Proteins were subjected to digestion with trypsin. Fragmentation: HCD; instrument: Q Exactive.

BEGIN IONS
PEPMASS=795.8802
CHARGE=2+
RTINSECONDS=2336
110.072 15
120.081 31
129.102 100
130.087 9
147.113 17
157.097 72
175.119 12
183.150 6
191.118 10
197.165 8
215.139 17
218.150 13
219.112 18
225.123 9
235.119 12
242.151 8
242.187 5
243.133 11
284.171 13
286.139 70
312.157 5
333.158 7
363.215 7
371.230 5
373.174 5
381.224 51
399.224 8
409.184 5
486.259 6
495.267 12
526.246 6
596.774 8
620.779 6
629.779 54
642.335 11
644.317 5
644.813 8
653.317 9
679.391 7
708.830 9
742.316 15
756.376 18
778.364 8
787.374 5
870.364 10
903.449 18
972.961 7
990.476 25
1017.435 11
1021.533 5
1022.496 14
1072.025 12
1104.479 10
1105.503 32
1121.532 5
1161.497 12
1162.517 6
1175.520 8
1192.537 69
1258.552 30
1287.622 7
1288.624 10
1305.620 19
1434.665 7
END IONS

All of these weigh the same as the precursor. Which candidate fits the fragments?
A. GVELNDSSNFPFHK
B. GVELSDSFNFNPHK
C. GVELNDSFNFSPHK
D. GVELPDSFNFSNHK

Final answer: B, GVELSDSFNFNPHK.

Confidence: 99%
What each peak is: 147.11 -> y1 | 284.17 -> y2 | 381.22 -> y3 | 495.27 -> y4 | 642.34 -> y5 | 756.38 -> y6 | 903.45 -> y7 | 990.48 -> y8 | 1105.50 -> y9 | 1192.54 -> y10 | 596.77 -> y10 2+ | 1305.62 -> y11 | 653.32 -> y11 2+ | 1434.67 -> y12 | 157.10 -> b2 | 286.14 -> b3 | 399.22 -> b4 | 486.26 -> b5 | 130.09 -> y1-NH3 | 363.22 -> y3-H2O | 1175.52 -> y10-NH3 | 708.83 -> y12-H2O 2+ | 129.10 -> a2 | 371.23 -> a4 | 787.37 -> precursor-NH3 2+ | 215.14 -> internal EL-CO | 225.12 -> internal EL-H2O | 235.12 -> internal PH | 243.13 -> internal EL | 409.18 -> internal FNF | 110.07 -> imm H | 120.08 -> imm F
Probably co-isolated: FANPGSFQSEYGMR, charge 2, m/z 795.85; its peaks: 175.12 -> y1 | 219.11 -> b2 | 333.16 -> b3 | 526.25 -> y4 | 742.32 -> y6 | 1104.48 -> y9 | 1161.50 -> y10 | 1258.55 -> y11